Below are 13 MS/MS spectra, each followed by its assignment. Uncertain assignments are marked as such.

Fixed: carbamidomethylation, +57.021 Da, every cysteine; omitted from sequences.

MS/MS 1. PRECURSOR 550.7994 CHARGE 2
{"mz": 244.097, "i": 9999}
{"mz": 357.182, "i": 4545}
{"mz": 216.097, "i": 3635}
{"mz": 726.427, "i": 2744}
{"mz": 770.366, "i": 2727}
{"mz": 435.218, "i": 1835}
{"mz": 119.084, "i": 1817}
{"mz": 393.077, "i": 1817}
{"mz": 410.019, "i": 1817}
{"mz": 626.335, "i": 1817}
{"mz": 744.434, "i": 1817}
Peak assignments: [(216.097, "a(3)"), (244.097, "b(3)"), (357.182, "b(4)"), (726.427, "y(7)-H2O"), (744.434, "y(7)")]
Match: EGGLAIAVDQK (weak, 60%); something else (weak, 40%)

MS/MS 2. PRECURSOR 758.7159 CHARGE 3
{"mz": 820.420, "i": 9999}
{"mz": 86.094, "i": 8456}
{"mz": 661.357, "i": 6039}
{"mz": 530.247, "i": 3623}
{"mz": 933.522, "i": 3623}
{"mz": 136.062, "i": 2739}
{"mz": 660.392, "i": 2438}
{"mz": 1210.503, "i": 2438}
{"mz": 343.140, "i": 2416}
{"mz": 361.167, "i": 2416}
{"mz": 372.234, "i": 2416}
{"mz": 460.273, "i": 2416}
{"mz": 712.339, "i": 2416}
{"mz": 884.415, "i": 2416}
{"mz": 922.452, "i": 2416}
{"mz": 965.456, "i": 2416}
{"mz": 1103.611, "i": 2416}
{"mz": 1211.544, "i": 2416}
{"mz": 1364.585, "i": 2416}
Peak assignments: [(86.094, "immonium L/I"), (460.273, "y(4)"), (660.392, "y(6)"), (820.420, "y(7)"), (1103.611, "y(10)")]
Match: ALDEESLYYSGLICSLEAIK (strong, 90%)
Protein match: Putative aminohydrolase SsnA (ssnA, Q46812)
Residues: 97-116

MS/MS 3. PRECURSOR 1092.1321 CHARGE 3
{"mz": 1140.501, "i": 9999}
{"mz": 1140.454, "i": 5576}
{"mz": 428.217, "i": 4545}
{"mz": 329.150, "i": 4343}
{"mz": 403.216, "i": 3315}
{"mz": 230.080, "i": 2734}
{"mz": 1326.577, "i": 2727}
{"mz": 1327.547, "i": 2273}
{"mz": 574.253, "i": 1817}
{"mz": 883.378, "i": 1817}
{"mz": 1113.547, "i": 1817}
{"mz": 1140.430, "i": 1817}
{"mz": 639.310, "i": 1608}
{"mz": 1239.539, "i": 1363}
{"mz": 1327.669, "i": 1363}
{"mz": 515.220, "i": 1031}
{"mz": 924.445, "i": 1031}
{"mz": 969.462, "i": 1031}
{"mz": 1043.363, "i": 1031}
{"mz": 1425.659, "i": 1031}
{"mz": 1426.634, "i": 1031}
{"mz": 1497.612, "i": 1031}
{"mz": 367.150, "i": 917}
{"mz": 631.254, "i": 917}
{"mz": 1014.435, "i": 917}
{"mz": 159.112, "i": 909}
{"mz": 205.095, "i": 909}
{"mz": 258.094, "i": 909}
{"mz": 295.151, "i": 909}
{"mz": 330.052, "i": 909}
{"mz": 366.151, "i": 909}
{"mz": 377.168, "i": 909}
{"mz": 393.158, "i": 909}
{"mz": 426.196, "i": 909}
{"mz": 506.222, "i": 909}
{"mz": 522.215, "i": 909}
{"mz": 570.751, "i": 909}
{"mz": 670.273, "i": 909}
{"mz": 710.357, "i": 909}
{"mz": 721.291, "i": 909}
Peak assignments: [(230.080, "b(2)"), (258.094, "PC internal"), (329.150, "b(3)"), (366.151, "MFS internal"), (403.216, "y(3)"), (428.217, "b(4)"), (522.215, "y(8)++"), (574.253, "b(5)-NH3"), (883.378, "y(7)"), (1239.539, "y(10)"), (1326.577, "y(11)"), (1425.659, "y(12)")]
Match: DNVVYFPNTAS[+79.9663]CGTATAVSVPCMFSDMPR (weak, 40%); DNVVYFPNT[+79.9663]ASCGTATAVSVPCMFSDMPR (very weak, 20%); DNVVYFPNTASCGTAT[+79.9663]AVSVPCMFSDMPR (very weak, 10%); DNVVYFPNTASCGT[+79.9663]ATAVSVPCMFSDMPR (very weak, 10%); something else (very weak, 20%)

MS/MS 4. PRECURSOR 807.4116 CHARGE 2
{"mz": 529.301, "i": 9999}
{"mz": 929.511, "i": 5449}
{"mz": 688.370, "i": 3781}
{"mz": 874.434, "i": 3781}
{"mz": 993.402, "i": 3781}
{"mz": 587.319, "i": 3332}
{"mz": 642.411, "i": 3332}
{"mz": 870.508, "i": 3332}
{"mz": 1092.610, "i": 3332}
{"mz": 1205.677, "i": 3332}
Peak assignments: [(529.301, "y(5)"), (587.319, "b(6)-H3PO4"), (688.370, "b(7)-H3PO4"), (874.434, "b(8)-H3PO4"), (929.511, "y(8)"), (1205.677, "y(10)")]
Match: LAS[+79.9663]GLYTWLPTGVR (strong, 90%)
Protein match: Proline--tRNA ligase (proS, Q8X8W2)
Residues: 35-48

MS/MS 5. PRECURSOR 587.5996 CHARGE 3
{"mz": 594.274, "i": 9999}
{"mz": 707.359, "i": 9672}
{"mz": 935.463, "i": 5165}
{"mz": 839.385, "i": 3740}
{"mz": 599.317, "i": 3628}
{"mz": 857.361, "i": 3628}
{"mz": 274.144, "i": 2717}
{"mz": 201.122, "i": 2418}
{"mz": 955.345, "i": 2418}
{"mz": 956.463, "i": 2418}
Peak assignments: [(201.122, "b(2)"), (594.274, "y(6)"), (707.359, "y(7)"), (935.463, "y(9)"), (956.463, "b(9)-H3PO4")]
Match: SLS[+79.9663]DTLEEVLSSSGEK (weak, 45%); SLSDT[+79.9663]LEEVLSSSGEK (very weak, 35%); S[+79.9663]LSDTLEEVLSSSGEK (very weak, 10%)
Protein match: Uncharacterized protein YqjD (yqjD, P64583)
Residues: 16-31

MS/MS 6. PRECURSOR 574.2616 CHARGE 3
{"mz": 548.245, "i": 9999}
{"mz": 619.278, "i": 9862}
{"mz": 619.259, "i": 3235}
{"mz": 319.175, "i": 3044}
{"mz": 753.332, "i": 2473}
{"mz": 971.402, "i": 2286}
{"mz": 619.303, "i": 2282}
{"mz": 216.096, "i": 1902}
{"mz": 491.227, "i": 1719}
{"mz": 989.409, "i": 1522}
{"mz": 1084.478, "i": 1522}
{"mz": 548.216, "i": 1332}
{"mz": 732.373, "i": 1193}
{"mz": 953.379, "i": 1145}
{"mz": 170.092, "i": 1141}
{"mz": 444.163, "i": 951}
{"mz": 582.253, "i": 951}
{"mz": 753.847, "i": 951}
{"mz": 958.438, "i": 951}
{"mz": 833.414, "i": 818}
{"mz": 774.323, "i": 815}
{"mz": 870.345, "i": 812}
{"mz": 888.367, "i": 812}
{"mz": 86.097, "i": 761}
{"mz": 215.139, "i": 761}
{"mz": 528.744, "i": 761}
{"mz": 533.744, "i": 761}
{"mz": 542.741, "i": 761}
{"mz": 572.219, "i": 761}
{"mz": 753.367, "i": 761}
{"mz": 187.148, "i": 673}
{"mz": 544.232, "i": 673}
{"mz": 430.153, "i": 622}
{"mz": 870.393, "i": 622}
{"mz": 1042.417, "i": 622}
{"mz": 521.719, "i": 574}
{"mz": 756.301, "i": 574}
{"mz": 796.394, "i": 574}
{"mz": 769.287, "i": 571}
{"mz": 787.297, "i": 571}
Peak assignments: [(86.097, "immonium L/I"), (491.227, "b(4)"), (732.373, "b(6)"), (769.287, "y(6)-H2O"), (787.297, "y(6)"), (833.414, "b(7)"), (870.345, "y(7)-H2O"), (888.367, "y(7)"), (971.402, "y(8)-H2O"), (989.409, "y(8)")]
Match: TM[+15.9949]KNLQTTLDS[+79.9663]MNK (strong, 85%); TM[+15.9949]KNLQTT[+79.9663]LDSMNK (very weak, 5%)
Protein match: Intermembrane transport protein PqiB (pqiB, P43671)
Residues: 450-463

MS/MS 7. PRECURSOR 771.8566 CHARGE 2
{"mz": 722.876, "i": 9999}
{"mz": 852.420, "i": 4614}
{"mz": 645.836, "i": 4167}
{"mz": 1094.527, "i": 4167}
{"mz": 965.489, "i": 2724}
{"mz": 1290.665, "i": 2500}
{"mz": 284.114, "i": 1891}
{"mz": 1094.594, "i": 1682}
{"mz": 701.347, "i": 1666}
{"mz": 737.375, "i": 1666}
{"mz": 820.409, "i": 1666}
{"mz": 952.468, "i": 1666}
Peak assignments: [(645.836, "y(11)++"), (701.347, "PVELDF internal"), (722.876, "precursor-H3PO4++"), (737.375, "y(6)"), (852.420, "y(7)"), (965.489, "y(8)"), (1094.527, "y(9)"), (1290.665, "y(11)")]
Match: AT[+79.9663]PVELDFSQVEK (strong, 90%)
Protein match: Transcription termination/antitermination protein NusG (nusG, P0AFG1)
Residues: 168-180

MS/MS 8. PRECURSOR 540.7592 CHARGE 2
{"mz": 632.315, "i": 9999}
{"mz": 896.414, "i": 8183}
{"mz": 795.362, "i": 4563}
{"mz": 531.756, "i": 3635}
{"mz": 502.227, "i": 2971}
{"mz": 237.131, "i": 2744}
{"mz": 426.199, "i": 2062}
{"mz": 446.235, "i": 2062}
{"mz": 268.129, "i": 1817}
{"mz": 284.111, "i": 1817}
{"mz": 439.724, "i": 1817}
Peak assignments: [(268.129, "b(3)-H2O"), (446.235, "y(4)"), (531.756, "precursor-H2O++"), (632.315, "y(5)"), (896.414, "y(7)")]
Match: SPTYWNNAK (strong, 90%)
Protein match: Periplasmic oligopeptide-binding protein OppA (oppA, P23843)
Residues: 233-241

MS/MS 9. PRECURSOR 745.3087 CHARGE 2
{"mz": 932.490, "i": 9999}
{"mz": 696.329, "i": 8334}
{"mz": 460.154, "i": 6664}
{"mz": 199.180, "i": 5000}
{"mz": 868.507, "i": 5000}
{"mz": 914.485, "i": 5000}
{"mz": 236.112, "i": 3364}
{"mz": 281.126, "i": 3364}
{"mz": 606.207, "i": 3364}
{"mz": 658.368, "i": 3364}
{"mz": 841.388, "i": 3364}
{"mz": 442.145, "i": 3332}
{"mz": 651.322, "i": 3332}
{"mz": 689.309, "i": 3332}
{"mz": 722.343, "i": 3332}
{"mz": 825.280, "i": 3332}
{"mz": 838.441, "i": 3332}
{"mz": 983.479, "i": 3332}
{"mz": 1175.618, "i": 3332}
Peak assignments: [(460.154, "b(4)-H3PO4"), (651.322, "y(5)"), (696.329, "precursor-H3PO4++"), (722.343, "y(6)"), (914.485, "y(8)-H2O"), (932.490, "y(8)")]
Match: S[+79.9663]M[+15.9949]QDPIADM[+15.9949]LTR (strong, 90%)
Protein match: Small ribosomal subunit protein uS8 (rpsH, P0A7W9)
Residues: 2-13

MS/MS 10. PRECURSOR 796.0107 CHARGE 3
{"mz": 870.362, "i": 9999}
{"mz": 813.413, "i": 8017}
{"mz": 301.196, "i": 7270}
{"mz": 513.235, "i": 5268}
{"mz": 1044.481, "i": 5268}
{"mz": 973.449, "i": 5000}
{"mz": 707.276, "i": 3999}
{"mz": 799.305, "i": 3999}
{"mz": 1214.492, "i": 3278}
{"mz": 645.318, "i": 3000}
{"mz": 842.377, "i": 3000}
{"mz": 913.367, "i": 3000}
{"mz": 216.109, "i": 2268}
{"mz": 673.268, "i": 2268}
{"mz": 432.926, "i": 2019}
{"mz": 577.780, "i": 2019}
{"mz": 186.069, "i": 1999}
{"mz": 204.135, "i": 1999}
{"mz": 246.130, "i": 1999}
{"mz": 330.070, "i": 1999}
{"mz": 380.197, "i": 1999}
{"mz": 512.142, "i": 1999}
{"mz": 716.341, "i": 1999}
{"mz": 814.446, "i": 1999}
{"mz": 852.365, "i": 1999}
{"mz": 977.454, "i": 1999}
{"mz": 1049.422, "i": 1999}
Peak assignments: [(204.135, "y(2)"), (246.130, "a(2)"), (513.235, "PAQTD internal"), (645.318, "y(6)"), (813.413, "y(8)"), (852.365, "b(7)-H2O"), (870.362, "b(7)"), (973.449, "y(9)"), (1044.481, "y(10)"), (1214.492, "b(10)")]
Match: CLLCHDAPCSQACPAQTDPGK (strong, 90%)
Protein match: NAD-dependent dihydropyrimidine dehydrogenase subunit PreT (preT, Q8X645)
Residues: 26-46

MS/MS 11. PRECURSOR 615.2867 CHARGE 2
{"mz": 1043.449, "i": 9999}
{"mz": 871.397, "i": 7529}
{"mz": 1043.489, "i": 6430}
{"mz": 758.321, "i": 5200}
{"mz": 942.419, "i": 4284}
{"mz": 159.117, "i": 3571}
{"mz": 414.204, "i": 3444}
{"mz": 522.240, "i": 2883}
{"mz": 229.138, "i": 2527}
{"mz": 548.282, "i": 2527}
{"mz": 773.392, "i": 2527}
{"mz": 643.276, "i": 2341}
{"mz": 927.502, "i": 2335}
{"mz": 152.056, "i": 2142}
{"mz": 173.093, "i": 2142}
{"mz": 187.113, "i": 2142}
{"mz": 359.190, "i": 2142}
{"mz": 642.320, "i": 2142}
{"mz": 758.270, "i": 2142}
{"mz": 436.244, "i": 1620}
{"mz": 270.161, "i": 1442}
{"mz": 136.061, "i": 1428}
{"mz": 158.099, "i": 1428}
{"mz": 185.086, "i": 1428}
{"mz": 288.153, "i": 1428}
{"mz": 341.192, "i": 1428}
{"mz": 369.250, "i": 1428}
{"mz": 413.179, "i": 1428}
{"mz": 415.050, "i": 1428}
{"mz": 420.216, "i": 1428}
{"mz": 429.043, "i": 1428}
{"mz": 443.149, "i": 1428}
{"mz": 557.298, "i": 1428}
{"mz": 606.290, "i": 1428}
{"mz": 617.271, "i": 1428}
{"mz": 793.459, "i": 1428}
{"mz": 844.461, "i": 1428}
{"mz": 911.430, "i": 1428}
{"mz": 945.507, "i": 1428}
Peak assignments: [(288.153, "b(3)"), (359.190, "b(4)"), (443.149, "y(3)"), (522.240, "y(9)++"), (606.290, "precursor-H2O++"), (643.276, "y(5)"), (773.392, "y(7)-H3PO4"), (871.397, "y(7)"), (942.419, "y(8)"), (945.507, "y(9)-H3PO4"), (1043.449, "y(9)")]
Match: SVTAIDISS[+79.9663]EK (moderate, 75%); SVTAIDIS[+79.9663]SEK (very weak, 15%)
Protein match: Galactitol 1-phosphate 5-dehydrogenase (gatD, P0A9S4)
Residues: 187-197

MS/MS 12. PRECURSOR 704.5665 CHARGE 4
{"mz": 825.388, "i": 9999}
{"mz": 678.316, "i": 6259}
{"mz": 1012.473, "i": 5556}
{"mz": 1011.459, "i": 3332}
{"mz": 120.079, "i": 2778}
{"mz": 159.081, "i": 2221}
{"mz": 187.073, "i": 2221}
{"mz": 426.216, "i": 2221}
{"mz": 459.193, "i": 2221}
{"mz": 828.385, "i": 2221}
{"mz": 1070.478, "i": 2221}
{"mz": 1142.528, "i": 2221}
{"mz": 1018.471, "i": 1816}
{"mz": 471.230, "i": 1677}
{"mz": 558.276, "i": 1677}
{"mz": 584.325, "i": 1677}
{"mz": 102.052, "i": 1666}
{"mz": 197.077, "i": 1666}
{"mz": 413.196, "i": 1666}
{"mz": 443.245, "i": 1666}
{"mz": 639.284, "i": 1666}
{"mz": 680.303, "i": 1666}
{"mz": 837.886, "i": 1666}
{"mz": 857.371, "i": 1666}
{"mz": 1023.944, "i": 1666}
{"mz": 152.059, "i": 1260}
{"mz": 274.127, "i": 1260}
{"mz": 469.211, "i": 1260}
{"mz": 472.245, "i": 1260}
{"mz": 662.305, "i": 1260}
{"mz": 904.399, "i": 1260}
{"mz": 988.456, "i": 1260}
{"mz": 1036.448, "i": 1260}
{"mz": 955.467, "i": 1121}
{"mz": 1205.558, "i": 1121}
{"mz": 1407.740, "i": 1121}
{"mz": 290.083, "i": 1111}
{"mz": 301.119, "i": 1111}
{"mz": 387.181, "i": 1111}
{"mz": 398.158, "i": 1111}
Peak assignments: [(120.079, "immonium F"), (159.081, "a(2)"), (187.073, "b(2)"), (301.119, "b(4)"), (413.196, "y(6)++"), (469.211, "y(7)-NH3++"), (639.284, "b(7)-H2O"), (678.316, "y(5)"), (825.388, "y(6)"), (828.385, "b(17)-H2O++"), (1011.459, "y(8)")]
Match: DAGGWVALGSDSHTAFTMGEFEECLK (weak, 60%); something else (weak, 40%)

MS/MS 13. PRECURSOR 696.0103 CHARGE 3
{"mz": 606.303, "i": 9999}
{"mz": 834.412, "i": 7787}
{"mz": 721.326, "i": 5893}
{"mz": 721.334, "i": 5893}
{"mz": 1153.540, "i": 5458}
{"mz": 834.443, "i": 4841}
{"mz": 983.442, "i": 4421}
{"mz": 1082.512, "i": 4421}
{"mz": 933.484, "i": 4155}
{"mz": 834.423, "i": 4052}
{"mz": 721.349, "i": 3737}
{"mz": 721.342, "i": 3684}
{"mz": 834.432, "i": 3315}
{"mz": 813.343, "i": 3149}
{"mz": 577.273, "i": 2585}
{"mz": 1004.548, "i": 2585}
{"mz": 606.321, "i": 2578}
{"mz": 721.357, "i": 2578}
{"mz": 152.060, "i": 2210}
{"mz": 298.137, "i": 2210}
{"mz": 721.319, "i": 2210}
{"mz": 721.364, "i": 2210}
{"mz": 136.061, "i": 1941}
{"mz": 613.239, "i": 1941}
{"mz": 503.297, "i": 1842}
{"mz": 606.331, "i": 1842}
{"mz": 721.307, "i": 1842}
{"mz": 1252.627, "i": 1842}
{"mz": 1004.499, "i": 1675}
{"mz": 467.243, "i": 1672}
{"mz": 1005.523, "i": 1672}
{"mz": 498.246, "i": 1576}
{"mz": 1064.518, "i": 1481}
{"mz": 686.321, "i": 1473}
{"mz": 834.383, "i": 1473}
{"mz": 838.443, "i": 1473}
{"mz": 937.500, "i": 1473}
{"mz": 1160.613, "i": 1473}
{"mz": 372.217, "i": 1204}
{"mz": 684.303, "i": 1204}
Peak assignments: [(577.273, "y(9)++"), (933.484, "b(8)"), (1153.540, "y(9)"), (1160.613, "b(10)")]
Match: LQQVVT[+79.9663]IALNS[+79.9663]NRDVQK (weak, 60%); something else (weak, 40%)

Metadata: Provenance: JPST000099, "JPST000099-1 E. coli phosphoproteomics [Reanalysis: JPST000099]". The sample was taken from Escherichia coli. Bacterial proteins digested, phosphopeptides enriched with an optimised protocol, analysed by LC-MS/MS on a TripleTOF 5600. The proteins had been digested by trypsin. Data were collected on TripleTOF 5600.